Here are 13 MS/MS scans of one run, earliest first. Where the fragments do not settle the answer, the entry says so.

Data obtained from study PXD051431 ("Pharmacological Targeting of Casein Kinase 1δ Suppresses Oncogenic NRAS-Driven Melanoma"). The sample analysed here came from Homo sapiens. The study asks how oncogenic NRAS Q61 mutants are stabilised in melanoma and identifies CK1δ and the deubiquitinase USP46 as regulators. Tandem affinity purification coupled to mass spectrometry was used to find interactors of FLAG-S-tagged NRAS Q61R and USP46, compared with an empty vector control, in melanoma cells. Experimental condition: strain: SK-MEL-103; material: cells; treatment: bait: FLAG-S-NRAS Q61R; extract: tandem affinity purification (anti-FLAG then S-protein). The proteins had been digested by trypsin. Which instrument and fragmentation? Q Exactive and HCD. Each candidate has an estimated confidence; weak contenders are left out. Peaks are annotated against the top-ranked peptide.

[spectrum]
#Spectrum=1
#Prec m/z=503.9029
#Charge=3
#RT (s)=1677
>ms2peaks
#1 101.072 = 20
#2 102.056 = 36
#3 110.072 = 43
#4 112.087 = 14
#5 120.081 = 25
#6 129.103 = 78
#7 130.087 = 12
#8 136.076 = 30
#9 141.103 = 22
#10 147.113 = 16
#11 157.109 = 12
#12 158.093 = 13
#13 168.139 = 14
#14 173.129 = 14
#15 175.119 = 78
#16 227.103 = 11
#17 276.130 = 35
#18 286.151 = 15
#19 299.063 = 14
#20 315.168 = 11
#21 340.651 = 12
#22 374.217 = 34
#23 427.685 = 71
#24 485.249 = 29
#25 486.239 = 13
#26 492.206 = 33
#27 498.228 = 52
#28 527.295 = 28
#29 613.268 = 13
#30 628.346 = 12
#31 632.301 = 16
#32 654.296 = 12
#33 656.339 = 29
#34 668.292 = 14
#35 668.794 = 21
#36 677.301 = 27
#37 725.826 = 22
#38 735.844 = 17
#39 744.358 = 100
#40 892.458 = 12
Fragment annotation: no ion series assigned
Proposed peptides: no confident match
Measured neutral mass: 1508.687 Da

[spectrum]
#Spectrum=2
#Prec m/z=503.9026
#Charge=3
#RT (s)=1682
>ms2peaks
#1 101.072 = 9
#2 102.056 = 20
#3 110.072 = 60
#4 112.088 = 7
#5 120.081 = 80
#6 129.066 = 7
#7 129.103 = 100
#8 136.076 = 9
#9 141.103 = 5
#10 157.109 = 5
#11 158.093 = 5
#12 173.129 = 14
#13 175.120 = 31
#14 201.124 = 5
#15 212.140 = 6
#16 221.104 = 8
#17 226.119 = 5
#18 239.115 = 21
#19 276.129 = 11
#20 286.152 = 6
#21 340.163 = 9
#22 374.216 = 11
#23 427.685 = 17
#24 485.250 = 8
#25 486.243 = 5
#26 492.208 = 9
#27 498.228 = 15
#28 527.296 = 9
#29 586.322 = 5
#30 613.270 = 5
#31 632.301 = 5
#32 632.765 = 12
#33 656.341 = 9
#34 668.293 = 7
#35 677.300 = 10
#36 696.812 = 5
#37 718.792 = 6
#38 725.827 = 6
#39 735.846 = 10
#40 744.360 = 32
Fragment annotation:
101.07  immonium Q
102.06  immonium E
112.09  immonium R-17
157.11  y1-18
158.09  y1-17
175.12  y1
286.15  y2-17
374.22  y3
427.69  y7^2
485.25  y4-18
492.21  y8^2
498.23  prec-17^3
527.30  b4
613.27  y10^2
656.34  b5
668.29  b11^2
677.30  y11^2
Proposed peptides:
1) RQLEEAEEEAQR with a sodium ion in place of a proton (+21.982 Da); the site is not settled | 90%
Measured neutral mass: 1508.686 Da

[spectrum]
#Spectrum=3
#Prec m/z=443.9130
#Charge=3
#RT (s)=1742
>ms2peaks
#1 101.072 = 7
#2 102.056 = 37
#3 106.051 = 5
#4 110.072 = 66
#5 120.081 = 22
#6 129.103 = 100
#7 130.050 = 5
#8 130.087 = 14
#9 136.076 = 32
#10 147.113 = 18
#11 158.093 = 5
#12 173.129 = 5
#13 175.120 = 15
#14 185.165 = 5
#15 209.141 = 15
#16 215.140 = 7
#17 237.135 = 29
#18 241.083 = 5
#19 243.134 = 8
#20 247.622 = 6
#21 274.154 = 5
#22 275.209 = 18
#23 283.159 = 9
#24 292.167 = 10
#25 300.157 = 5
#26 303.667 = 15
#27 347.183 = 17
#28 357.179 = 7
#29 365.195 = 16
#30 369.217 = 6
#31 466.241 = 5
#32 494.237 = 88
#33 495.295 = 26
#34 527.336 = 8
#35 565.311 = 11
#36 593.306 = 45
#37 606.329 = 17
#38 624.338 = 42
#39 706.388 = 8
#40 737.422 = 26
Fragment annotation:
101.07  immonium Q
102.06  immonium E
110.07  immonium H
129.10  y1-18
130.09  y1-17
136.08  immonium Y
147.11  y1
209.14  a2
215.14  internal LE-28
237.14  b2
243.13  internal LE
247.62  b4^2
275.21  y2
292.17  internal YK
300.16  internal LEG
303.67  y5-18^2
347.18  b3-18
357.18  internal VQE
365.20  b3
369.22  y6^2
466.24  a4
494.24  b4
495.30  y4
565.31  a5
593.31  b5
606.33  y5-18
624.34  y5
706.39  b6
737.42  y6
Proposed peptides:
1) HVQEVLEGYKK | 99%
Mods: none; Chemical formula: C60H96N16O18; Error: +6.2 ppm; Measured neutral mass: 1328.717 Da; Order not shown by the fragments: H1-V2, G8-Y9

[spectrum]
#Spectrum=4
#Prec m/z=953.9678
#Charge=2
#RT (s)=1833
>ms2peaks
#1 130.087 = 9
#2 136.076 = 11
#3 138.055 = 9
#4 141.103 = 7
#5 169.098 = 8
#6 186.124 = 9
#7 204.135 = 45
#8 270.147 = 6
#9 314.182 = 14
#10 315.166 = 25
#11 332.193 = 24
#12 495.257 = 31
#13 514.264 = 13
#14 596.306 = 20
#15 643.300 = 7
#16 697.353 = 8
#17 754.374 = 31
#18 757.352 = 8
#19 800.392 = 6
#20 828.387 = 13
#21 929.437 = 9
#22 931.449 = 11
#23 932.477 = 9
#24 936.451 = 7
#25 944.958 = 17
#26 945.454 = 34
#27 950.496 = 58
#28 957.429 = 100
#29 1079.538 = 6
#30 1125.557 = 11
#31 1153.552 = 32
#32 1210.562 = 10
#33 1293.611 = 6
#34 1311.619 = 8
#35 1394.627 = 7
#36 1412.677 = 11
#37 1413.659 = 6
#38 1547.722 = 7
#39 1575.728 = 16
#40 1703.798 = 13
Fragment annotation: no ion series assigned
Proposed peptides: no confident match
Measured neutral mass: 1905.921 Da

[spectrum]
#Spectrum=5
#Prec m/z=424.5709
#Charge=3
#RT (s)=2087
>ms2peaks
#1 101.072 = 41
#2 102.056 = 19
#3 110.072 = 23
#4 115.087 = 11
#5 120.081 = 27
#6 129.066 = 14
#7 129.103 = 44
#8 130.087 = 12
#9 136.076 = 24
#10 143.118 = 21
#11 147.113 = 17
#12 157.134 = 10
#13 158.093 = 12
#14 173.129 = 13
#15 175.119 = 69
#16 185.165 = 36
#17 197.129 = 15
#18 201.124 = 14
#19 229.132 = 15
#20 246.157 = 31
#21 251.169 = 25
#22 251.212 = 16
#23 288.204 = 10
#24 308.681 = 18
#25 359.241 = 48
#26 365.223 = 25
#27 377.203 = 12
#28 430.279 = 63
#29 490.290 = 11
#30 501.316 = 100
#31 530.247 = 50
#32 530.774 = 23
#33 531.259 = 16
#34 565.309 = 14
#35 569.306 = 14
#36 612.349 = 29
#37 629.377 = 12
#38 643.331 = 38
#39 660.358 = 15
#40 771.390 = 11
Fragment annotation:
101.07  immonium Q
102.06  immonium E
158.09  y1-17
175.12  y1
229.13  y2-17
246.16  y2
359.24  y3
430.28  y4
501.32  y5
530.25  b4
612.35  y6-17
629.38  y6
643.33  b5
771.39  b6
Proposed peptides:
1) KE(me)EELQAALAR | 25%
2) KEE(me)ELQAALAR | 25%
3) KEEE(me)LQAALAR | 25%
4) K(me)EEELQAALAR | 5%
The doubt is over which residue is modified.
Measured neutral mass: 1270.691 Da

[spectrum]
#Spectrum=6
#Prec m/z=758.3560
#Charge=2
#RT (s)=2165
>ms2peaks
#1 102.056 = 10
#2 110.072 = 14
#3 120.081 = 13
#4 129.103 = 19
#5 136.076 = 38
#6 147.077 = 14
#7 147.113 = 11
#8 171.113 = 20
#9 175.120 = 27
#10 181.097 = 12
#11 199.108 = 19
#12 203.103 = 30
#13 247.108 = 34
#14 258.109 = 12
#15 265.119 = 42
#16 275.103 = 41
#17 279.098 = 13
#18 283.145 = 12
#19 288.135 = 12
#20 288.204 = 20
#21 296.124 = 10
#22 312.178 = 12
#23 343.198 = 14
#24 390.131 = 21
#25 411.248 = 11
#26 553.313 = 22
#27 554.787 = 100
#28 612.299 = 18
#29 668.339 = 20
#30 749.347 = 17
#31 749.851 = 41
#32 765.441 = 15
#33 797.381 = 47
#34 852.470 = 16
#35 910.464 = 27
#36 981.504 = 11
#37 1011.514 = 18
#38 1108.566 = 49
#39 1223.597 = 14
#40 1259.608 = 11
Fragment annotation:
102.06  a1
129.10  y1-18
136.08  immonium Y
147.11  y1
171.11  internal PT-28
181.10  internal PT-18
199.11  internal PT
265.12  a2
275.10  b2-18
279.10  internal YD
390.13  b3-18
553.31  y4
554.79  y9^2
612.30  y10^2
668.34  y5
749.35  prec-18^2
797.38  y6
910.46  y7
1011.51  y8
1108.57  y9
1223.60  y10
Proposed peptides:
1) EYDPTIEDSYRK | 99%
Mods: none; Chemical formula: C66H98N16O25; Error: +5.6 ppm; Measured neutral mass: 1514.697 Da; Order not shown by the fragments: E1-Y2, S9-R11

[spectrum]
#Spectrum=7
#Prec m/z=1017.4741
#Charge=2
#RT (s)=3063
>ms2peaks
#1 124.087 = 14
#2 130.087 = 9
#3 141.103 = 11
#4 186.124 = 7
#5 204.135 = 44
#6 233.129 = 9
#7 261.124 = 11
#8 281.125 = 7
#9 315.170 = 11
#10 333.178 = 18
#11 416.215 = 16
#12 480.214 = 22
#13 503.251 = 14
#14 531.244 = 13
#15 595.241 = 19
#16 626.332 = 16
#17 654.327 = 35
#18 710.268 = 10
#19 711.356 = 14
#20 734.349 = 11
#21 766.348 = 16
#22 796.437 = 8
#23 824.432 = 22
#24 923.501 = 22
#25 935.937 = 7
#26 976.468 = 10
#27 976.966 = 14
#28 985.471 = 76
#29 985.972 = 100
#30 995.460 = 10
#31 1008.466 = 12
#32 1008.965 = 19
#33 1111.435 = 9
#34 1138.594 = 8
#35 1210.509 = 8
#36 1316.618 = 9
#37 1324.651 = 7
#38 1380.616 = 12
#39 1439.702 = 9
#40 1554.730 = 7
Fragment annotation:
186.12  y1-18
204.14  y1
233.13  a2
261.12  b2
315.17  y2-18
333.18  y2
416.22  y3-64
480.21  y3
503.25  b4
531.24  y4-64
595.24  y4
654.33  b11-17^2
710.27  y5
734.35  y12-64^2
766.35  y12^2
923.50  b8
935.94  y15^2
985.47  prec-64^2
985.97  prec-64^2 isotope
1008.47  prec-18^2
1008.97  prec-17^2
1111.44  y8
1138.59  b10
1439.70  b12
1554.73  b13
Proposed peptides:
1) YPIEHGIITNWDDM(ox)EK(cam) | 65%
2) YPIEHGIITNWDDM(ox)E(cam)K | 10%
3) none of these | 25%
The doubt is over which residue is modified.
Measured neutral mass: 2032.934 Da

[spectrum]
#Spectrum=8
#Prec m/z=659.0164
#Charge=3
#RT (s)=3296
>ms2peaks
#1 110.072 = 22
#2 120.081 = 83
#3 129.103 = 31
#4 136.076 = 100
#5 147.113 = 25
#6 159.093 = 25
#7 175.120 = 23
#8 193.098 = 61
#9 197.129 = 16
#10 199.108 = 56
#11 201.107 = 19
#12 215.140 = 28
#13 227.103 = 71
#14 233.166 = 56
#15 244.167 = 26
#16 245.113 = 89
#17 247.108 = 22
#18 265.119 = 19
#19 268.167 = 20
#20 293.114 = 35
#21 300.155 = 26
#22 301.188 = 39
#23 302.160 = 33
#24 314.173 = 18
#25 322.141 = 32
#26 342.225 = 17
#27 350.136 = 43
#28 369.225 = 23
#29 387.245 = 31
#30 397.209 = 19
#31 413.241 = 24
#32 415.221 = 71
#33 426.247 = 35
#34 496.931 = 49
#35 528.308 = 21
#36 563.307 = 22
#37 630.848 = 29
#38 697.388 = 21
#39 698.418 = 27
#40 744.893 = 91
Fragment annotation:
110.07  immonium H
120.08  immonium F
175.12  y1
233.17  a2
369.23  y3
426.25  y4
563.31  y5
630.85  y12^2
744.89  y14^2
Proposed peptides:
1) FLPEPMGTANIQLHGPPR | 90%
Mods: none; Chemical formula: C89H139N25O24S; Error: +6.5 ppm; Measured neutral mass: 1974.027 Da; Order not shown by the fragments: F1-E4, P5-M6, G7-L13

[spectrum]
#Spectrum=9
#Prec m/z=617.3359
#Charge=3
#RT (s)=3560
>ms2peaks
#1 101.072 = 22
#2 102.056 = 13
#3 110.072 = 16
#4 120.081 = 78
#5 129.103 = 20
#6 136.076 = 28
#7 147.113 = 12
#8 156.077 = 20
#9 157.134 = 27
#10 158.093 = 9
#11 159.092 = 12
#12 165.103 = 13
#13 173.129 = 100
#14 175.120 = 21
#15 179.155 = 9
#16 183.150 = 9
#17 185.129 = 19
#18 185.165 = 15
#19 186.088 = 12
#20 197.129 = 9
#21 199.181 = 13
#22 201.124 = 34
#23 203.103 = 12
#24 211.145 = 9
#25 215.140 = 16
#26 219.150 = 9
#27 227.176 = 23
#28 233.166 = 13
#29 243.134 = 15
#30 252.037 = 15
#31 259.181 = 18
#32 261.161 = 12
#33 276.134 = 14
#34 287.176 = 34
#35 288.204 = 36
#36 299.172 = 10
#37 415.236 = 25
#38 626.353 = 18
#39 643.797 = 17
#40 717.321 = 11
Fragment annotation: no ion series assigned
Proposed peptides: unknown
Measured neutral mass: 1848.986 Da

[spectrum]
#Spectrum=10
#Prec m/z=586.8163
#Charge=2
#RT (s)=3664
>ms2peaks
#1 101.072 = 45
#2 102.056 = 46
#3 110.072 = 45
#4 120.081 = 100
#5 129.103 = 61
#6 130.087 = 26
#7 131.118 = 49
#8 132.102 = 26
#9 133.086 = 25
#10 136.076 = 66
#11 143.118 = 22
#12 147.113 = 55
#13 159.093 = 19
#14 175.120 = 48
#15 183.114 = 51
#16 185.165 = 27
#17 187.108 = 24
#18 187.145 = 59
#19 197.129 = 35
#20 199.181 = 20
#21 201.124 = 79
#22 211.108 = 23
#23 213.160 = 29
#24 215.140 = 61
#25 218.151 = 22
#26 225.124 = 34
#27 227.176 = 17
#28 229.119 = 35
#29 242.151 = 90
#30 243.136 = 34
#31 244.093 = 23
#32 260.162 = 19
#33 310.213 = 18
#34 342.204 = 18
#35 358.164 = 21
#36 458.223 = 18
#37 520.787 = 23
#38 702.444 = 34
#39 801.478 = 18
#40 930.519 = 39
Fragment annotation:
101.07  immonium Q
102.06  immonium E
132.10  y1
187.15  a2
197.13  b2-18
215.14  b2
227.18  y2-18
458.22  b4
Proposed peptides:
1) TINEVENQIL | 65%
2) none of these | 35%
Measured neutral mass: 1171.618 Da

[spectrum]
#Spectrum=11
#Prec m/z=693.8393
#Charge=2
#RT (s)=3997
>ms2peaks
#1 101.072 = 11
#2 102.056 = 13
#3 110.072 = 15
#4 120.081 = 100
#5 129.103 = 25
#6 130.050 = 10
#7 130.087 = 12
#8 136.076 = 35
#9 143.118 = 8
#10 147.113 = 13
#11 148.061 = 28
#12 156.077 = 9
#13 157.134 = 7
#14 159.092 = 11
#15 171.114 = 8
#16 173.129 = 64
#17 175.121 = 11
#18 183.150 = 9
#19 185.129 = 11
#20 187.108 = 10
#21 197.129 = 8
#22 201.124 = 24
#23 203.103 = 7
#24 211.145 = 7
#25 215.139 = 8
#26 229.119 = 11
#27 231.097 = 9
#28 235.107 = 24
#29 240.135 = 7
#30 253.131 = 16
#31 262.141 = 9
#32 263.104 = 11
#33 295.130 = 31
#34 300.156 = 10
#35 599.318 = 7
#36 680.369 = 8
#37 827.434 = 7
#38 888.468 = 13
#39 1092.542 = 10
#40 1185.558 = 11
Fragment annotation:
102.06  a1
120.08  immonium F
130.05  y1-18
136.08  immonium Y
148.06  y1
240.14  b2-18
295.13  y2
300.16  internal ALD
1092.54  b9
Proposed peptides:
1) EKLC(cam)YVALDFE | 35%
2) none of these | 65%
Measured neutral mass: 1385.664 Da

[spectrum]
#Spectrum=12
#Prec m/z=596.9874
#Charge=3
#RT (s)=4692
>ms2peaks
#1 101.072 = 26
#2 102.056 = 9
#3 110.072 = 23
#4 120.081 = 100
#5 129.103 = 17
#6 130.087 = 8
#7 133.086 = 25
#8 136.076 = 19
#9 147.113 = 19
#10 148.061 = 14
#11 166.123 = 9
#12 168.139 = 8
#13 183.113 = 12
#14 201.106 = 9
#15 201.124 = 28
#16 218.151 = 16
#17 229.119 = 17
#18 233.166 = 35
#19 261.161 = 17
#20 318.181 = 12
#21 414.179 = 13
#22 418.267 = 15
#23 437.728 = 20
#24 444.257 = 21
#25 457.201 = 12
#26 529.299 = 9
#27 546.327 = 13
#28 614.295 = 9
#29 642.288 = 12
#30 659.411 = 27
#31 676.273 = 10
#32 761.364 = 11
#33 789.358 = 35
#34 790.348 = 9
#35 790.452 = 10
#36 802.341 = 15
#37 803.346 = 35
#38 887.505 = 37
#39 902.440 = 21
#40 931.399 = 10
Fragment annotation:
101.07  immonium Q
102.06  immonium E
110.07  immonium H
120.08  immonium F
129.10  y1-18
130.09  y1-17
147.11  y1
201.12  a2
218.15  y2
229.12  b2
233.17  internal FL-28
261.16  internal FL
414.18  internal FEH
418.27  y4
444.26  y8^2
529.30  y5-17
546.33  y5
614.30  a5
642.29  b5
659.41  y6
761.36  a6
789.36  b6
790.45  y7
887.51  y8
902.44  b7
Proposed peptides:
1) LDFEHFLPMLQTVAK | 99%
Mods: none; Chemical formula: C84H129N19O22S; Error: +6.9 ppm; Measured neutral mass: 1787.940 Da; Order not shown by the fragments: L1-D2, F3-H5, T12-V13

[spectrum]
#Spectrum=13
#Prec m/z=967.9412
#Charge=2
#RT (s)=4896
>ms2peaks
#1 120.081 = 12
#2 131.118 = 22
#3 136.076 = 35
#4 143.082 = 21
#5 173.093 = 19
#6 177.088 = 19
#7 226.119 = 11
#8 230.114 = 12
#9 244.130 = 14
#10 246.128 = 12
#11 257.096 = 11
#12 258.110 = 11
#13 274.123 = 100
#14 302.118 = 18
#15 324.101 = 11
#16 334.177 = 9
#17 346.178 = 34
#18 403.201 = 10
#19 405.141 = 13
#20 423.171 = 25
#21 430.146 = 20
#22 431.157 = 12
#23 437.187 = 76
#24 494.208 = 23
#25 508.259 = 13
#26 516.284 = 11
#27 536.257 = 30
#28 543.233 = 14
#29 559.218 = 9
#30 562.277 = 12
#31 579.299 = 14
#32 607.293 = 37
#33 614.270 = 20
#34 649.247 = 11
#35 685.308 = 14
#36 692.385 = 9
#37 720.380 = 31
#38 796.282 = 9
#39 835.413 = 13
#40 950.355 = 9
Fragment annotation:
120.08  immonium F
136.08  immonium Y
143.08  internal AA
173.09  internal AT
177.09  y2
226.12  internal ATA-18
230.11  y3-18
244.13  internal ATA
246.13  a2
258.11  internal EQ
274.12  b2
324.10  internal C(cam)Y
334.18  internal YVA
423.17  internal C(cam)YV
437.19  b3
494.21  internal C(cam)YVA
508.26  a4
536.26  b4
579.30  a5
607.29  b5
692.39  a6
720.38  b6
Proposed peptides:
1) LC(cam)YVALDFEQEM(ox)ATAAS | 85%
2) none of these | 15%
Mods: carbamidomethylation on C2 and oxidation on M12; Chemical formula: C83H127N19O30S2; Error: +12.4 ppm; Measured neutral mass: 1933.868 Da; Order not shown by the fragments: L1-C2, D7-A15, A16-S17